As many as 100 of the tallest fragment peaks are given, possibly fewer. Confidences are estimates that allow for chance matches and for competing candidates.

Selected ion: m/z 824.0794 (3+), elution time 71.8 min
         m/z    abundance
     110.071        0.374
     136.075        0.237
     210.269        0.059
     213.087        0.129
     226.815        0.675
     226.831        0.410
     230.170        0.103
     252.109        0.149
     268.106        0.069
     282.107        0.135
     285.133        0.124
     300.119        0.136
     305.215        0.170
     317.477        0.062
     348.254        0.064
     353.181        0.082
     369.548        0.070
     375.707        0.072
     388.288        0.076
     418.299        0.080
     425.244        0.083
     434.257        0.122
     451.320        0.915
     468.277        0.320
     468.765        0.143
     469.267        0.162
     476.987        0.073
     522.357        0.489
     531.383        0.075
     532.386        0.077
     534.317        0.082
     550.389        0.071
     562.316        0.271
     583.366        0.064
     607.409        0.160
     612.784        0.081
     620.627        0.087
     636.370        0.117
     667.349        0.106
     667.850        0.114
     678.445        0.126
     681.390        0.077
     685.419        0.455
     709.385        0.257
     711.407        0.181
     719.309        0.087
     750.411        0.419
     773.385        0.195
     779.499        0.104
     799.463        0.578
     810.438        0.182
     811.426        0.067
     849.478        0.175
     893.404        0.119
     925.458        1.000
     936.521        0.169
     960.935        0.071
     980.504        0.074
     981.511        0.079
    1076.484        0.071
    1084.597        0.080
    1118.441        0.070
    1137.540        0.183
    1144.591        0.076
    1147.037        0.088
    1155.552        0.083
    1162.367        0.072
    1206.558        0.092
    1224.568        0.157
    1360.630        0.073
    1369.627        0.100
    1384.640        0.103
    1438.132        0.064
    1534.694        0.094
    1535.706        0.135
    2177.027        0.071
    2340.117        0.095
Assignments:
b6: 925.458
y1: 451.320
y4: 799.463
y2: 522.357
y3: 685.419
imm(H): 110.071
b3: 562.316
b4: 709.385
imm(Y): 136.075
y10++: 773.385
b8: 1137.540
b5: 810.438
intact tag: 305.215
y5: 936.521
y5++ isotope: 469.267
b9: 1224.568
internal HN: 252.109
y5++: 468.765
internal PDS: 300.119
internal PDS-H2O: 282.107
b11 isotope: 1535.706
internal DP: 213.087
internal FH: 285.133
b1: 434.257
b13++: 893.404
y8++ isotope: 667.850
y8++: 667.349
b10-H2O: 1369.627
b11: 1534.694
b9-H2O: 1206.558
a3: 534.317
a4: 681.390
Candidate: [+304.2071]-EGAFTDPDSYFHNYAK[+304.2071]
Probability: 99%
PTMs: a TMTpro tag on the N-terminus and a TMTpro tag on K16
Calculated monoisotopic mass: 2469.2098 Da
Share of listed intensity explained: 59%
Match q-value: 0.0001
Precursor neutral mass: 2469.216 Da
Order taken from the database: G2-A3, P7-D8, Y10-F11

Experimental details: Digestion enzyme: trypsin. The spectra were recorded on Orbitrap Fusion Lumos.